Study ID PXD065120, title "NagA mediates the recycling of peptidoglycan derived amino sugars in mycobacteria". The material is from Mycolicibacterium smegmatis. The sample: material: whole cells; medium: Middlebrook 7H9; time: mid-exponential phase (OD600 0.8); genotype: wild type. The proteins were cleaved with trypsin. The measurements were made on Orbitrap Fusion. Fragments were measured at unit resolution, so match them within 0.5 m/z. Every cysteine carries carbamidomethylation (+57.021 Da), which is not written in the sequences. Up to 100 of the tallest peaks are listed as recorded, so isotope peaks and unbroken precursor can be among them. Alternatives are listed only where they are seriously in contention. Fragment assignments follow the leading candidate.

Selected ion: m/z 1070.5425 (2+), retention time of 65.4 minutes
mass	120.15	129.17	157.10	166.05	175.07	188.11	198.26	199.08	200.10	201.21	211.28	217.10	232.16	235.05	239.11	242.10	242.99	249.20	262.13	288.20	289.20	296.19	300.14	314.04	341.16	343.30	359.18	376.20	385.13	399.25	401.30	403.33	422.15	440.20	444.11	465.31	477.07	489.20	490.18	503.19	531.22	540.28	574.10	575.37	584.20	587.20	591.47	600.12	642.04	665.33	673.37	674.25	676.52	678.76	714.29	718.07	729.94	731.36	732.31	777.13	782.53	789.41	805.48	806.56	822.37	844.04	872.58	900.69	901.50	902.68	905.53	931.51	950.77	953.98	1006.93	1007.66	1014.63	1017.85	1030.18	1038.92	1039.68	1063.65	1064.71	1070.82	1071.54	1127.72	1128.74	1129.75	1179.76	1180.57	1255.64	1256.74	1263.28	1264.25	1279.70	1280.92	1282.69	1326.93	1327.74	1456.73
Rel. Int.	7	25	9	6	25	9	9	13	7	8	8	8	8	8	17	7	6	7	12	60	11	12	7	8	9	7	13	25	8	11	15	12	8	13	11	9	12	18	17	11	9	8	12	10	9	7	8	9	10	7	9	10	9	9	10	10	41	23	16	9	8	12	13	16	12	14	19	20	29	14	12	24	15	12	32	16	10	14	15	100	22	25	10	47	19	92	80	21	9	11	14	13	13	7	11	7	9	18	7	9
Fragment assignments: y1 +R at 175.07; y2 +L at 288.20; y3 +D at 403.33; y5 +TA at 575.37; y7 +LT at 789.41; y9 +AA at 931.51; y11 +PV at 1127.72; y12 +K at 1255.64; b4 at 465.31; y1-H2O at 157.10; b3-H2O at 300.14; a5 at 584.20; b13(2+) or y6 at 676.52; immonium F at 120.15; y11+i at 1128.74; y12+i at 1256.74
Rank 1: IGFM[Oxidation]M[Oxidation]SDAKPVAALTTADLR, probability 0.99
Modified residues: oxidation on M4 and oxidation on M5
Theoretical neutral mass: 2139.0704 Da
Mass error: +0.0 ppm
Matched intensity: 25%
Cleavages seen: 9 of 19
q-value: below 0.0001
Protein's organism: Mycolicibacterium smegmatis
Observed mass: 2139.070 Da